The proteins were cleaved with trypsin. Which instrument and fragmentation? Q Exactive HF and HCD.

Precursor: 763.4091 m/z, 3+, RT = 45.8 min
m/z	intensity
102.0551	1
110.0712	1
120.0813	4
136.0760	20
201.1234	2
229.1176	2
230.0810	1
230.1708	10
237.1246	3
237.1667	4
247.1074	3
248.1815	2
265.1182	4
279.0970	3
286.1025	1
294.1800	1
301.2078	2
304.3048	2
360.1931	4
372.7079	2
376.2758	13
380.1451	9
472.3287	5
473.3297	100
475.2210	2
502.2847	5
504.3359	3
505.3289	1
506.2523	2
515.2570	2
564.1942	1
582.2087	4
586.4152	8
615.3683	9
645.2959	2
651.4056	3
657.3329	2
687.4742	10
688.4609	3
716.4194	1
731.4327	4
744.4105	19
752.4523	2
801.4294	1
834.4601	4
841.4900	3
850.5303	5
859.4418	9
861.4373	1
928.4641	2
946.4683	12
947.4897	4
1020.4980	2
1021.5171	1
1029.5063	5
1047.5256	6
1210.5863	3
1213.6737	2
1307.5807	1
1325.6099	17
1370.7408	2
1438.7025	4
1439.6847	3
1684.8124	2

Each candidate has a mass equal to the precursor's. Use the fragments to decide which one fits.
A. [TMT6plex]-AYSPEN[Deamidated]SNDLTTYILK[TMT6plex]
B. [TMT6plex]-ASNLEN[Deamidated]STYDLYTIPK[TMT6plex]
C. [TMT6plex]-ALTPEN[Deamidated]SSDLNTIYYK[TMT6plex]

It's B: [TMT6plex]-ASNLEN[Deamidated]STYDLYTIPK[TMT6plex].

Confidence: 99%
Peak assignments: imm E 102.06; imm Y 136.08; DL-CO internal 201.12; DL internal 229.12; intact tag 230.17; TY-CO internal 237.12; y(2)++ 237.17; TY-H2O internal 247.11; TY internal 265.12; YD internal 279.10; b(1) 301.21; y(1) 376.28; TYD internal 380.15; y(2) 473.33; b(3) 502.28; y(3) 586.42; b(4) 615.37; a(5) 716.42; b(5) 744.41; y(5) 850.53; b(6) 859.44; b(7)-H2O 928.46; b(7) 946.47; b(8)-H2O 1029.51; b(8) 1047.53; b(9) 1210.59; b(10)-H2O 1307.58; b(10) 1325.61; b(11) 1438.70; b(13)-H2O 1684.81